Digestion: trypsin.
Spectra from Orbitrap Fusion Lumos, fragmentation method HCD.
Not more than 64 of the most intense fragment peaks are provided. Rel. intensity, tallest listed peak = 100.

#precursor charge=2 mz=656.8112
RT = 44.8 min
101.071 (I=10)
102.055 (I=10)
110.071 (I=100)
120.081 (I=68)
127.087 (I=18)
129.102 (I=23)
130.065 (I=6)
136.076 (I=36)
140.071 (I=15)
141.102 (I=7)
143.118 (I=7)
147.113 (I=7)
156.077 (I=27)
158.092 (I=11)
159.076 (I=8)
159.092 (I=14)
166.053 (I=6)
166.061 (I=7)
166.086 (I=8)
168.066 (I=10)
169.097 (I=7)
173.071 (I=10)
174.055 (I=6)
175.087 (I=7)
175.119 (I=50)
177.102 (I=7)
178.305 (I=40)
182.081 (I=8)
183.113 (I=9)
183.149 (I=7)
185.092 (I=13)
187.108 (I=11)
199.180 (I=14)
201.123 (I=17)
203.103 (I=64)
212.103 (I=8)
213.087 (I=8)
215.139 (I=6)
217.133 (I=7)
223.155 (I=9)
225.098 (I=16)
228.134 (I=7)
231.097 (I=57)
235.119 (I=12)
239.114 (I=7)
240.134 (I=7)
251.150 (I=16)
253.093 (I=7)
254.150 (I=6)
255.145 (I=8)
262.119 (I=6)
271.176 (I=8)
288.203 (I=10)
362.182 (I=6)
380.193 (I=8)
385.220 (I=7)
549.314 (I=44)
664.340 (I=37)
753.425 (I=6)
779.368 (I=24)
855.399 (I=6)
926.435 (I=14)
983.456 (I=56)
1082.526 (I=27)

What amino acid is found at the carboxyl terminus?
Arginine, written R.

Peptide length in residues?
Its length is 11 residues.

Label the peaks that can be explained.
| m/z | ion |
|---|---|
| 175.119 | y1+ |
| 288.203 | y2+ |
| 549.314 | y4+ |
| 664.340 | y5+ |
| 779.368 | y6+ |
| 926.435 | y7+ |
| 983.456 | y8+ |
| 1082.526 | y9+ |
| 231.097 | b2+ |
| 158.092 | y1-NH3+ |
| 271.176 | y2-NH3+ |
| 385.220 | y3-NH3+ |
| 213.087 | b2-H2O+ |
| 203.103 | a2+ |
| 228.134 | internal NL |
| 262.119 | internal FN |
| 102.055 | imm(E) |
| 120.081 | imm(F) |

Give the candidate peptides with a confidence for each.
TEVGFDDFNLR, 0.99